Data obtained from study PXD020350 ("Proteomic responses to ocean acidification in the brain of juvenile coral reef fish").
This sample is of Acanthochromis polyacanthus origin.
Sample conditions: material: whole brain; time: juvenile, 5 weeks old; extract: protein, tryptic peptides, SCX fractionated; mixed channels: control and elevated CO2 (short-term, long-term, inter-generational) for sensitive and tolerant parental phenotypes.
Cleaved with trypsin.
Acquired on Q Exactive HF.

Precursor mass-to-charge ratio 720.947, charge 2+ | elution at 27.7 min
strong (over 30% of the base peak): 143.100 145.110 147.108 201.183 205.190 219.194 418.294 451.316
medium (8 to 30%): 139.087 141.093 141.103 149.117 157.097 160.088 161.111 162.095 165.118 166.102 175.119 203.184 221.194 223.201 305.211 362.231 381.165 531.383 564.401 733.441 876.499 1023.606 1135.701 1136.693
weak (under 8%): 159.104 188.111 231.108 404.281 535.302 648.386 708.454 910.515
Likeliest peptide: (+304.21)-LLSDLSGK(+304.21) [very strong, 98%]
Modifications: an iTRAQ 8-plex tag on the N-terminus and an iTRAQ 8-plex tag on K8
Cleavages seen: 4 of 7
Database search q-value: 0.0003
Neutral mass: 1439.879 Da
Peaks accounted for: y1 at 451.32; y4 at 708.45; y6 at 910.52; y7 at 1023.61; b1 at 418.29; b2 at 531.38; b4 at 733.44; whole tag at 305.21